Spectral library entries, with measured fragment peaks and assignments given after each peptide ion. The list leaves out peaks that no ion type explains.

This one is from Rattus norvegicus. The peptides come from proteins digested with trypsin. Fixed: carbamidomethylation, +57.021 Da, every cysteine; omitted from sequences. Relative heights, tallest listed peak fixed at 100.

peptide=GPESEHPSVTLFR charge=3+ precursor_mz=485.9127
102.06 11 E immonium
110.07 100 H immonium
120.08 33 F immonium
127.09 65 a2
155.08 25 b2
157.10 5 PS-CO internal
175.12 29 y1
185.09 9 PS internal
267.11 7 EH internal
305.16 8 y2-NH3
354.14 9 SEH internal
410.24 10 y7++
536.32 11 y4
635.39 10 y5
722.42 19 y6
819.47 67 y7
Conf.: secure

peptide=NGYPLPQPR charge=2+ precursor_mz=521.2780
136.08 100 Y immonium
144.08 20 a2
172.07 40 b2
175.12 7 y1
183.15 17 PL-CO internal
198.12 4 PQ-CO internal
211.14 6 PL internal
226.12 11 PQ internal
249.14 5 y4++
255.14 26 y2-NH3
272.17 12 y2
317.12 4 b3-H2O
318.11 13 b3-NH3
335.13 22 b3
480.26 9 y4-NH3
497.28 36 y4
610.37 5 y5
707.42 100 y6
Conf.: secure

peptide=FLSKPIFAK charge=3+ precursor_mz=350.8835
120.08 100 F immonium
129.10 56 y1-H2O
130.09 7 y1-NH3
147.11 10 y1
183.15 11 PI-CO internal
198.12 2 SK-H2O internal
201.12 1 y2-NH3
211.14 11 PI internal
216.13 6 SK internal
218.15 6 y2
233.16 8 a2
261.16 1 b2
288.18 1 y5++
358.21 6 PIF internal
365.22 9 y3
429.25 3 PIFA internal
575.36 13 y5
790.48 2 y7
Conf.: secure

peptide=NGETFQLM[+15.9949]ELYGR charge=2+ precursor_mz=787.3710
101.07 18 Q immonium
102.06 50 E immonium
120.08 72 F immonium
136.08 11 Y immonium
144.08 35 a2
155.05 23 b2-NH3
158.09 10 y1-NH3
172.07 100 b2
175.12 33 y1
187.07 9 GE internal
213.09 22 ET-H2O internal
215.11 10 y2-NH3
221.13 24 TF-CO internal
231.10 12 ET internal
232.14 66 y2
249.12 14 TF internal
270.11 15 GET-H2O internal
276.13 21 FQ internal
277.09 7 M[+15.9949]E internal
283.10 10 b3-H2O
284.09 41 b3-NH3
288.12 14 GET internal
301.11 69 b3
377.18 9 TFQ internal
378.18 14 y3-NH3
384.15 15 b4-H2O
385.13 10 b4-NH3
395.20 59 y3
402.16 13 b4
504.25 9 y8-H2O++
508.29 39 y4
619.32 8 y5-H2O
637.33 29 y5
720.37 51 y6-CH4SO
784.37 30 y6
833.45 82 y7-CH4SO
897.45 29 y7
961.51 66 y8-CH4SO
1025.51 17 y8
1108.58 60 y9-CH4SO
1172.57 13 y9
1209.63 55 y10-CH4SO
1273.63 14 y10
Conf.: secure

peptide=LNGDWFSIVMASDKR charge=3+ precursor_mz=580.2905
104.05 10 M immonium
112.09 3 R-NH3 immonium
120.08 100 F immonium
157.11 1 y1-H2O
158.09 1 y1-NH3
159.09 70 W immonium
175.12 24 y1
211.11 5 b2-NH3
228.13 5 b2
286.19 3 y2-NH3
287.10 6 NGD internal
300.19 8 SIV internal
302.15 2 VMA internal
303.21 55 y2
331.16 3 SDK internal
359.13 3 GDW internal
402.20 4 ASDK internal
405.14 4 MASD internal
505.27 5 y4
576.31 16 y5
707.35 16 y6
806.42 16 y7
919.50 4 y8
1006.53 11 y9
1153.60 7 y10
Conf.: secure